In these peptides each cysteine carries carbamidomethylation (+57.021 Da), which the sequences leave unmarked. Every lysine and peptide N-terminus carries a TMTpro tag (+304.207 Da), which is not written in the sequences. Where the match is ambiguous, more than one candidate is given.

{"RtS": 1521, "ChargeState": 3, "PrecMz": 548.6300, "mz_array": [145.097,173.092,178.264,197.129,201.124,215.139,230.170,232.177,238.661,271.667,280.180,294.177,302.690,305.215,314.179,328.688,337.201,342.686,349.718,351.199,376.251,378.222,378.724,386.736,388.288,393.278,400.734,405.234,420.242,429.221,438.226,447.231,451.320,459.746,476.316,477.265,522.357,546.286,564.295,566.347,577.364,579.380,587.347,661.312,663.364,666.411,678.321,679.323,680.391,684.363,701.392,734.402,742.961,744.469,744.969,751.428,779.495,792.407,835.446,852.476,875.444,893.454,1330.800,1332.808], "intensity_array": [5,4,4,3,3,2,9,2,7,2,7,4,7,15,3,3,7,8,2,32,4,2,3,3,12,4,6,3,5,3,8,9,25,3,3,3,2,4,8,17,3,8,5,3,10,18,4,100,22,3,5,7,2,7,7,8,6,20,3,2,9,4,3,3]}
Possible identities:
  DGSDITANDK (prob. 0.99)
PTMs: only the fixed ones
Precursor error: +1.4 ppm
Intensity explained: 54%
Organism: Mus musculus
Assigned peaks:
- 451.320: y(1)
- 566.347: y(2)
- 680.391: y(3)
- 751.428: y(4)
- 852.476: y(5)
- 420.242: b(1)
- 477.265: b(2)
- 564.295: b(3)
- 679.323: b(4)
- 792.407: b(5)
- 893.454: b(6)
- 663.364: y(3)-NH3
- 734.402: y(4)-NH3
- 835.446: y(5)-NH3
- 546.286: b(3)-H2O
- 661.312: b(4)-H2O
- 875.444: b(6)-H2O
- 145.097: int. TA-CO
- 173.092: int. TA
- 197.129: int. IT-H2O
- 215.139: int. IT
- 305.215: whole tag

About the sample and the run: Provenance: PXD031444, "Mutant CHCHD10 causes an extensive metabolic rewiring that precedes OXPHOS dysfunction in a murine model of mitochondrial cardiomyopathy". Species of origin: Mus musculus. Sample conditions: material: heart. The protease here was trypsin. Fragmentation by HCD; spectra measured on Orbitrap Fusion Lumos.